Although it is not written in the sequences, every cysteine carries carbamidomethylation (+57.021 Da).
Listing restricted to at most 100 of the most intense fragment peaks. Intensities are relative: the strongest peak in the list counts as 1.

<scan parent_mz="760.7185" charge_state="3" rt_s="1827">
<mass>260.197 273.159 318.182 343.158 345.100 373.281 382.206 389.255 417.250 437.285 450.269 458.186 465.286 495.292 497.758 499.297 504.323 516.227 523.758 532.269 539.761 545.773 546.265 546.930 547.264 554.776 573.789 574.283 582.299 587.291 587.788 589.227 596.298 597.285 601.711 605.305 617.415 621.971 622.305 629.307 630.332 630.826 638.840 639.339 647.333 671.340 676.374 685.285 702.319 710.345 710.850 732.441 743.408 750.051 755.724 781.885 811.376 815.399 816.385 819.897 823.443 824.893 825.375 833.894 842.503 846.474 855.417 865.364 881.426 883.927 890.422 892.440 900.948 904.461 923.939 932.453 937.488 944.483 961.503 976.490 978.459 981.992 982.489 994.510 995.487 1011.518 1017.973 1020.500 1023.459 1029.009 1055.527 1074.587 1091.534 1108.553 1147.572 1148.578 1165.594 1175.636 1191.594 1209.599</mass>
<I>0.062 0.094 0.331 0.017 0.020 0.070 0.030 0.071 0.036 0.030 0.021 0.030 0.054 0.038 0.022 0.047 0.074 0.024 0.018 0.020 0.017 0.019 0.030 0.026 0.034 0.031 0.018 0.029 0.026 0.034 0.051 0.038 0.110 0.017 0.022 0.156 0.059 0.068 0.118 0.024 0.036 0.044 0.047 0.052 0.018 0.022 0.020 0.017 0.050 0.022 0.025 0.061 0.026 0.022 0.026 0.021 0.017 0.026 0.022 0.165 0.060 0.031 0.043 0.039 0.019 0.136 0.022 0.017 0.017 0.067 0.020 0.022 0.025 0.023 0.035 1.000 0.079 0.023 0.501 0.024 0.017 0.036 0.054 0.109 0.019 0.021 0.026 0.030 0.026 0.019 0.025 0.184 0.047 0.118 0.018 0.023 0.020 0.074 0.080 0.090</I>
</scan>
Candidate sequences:
1) VAFVPGAPFYANNPRPEFMR | fair, 75%
2) VAFVPGAPFFANNPRPEFM(+15.99)R | speculative, 10%
The fragments do not clearly separate these candidates.
Identified fragments for the first candidate: y16++ (932.453), b3 (318.182), y13++ (819.897), a4 (389.255), y15++ (883.927), y17++ isotope (982.489), y17++ (981.992), b4 (417.250), y16-NH3++ (923.939), y18++ (1055.527), y14++ (855.417)

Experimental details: Taxonomy: Myxococcus xanthus DK 1622. Conditions of this sample: strain: DK1622 background; material: cells. The proteins underwent trypsin digestion. How were the spectra acquired? On Orbitrap Exploris 480, using HCD.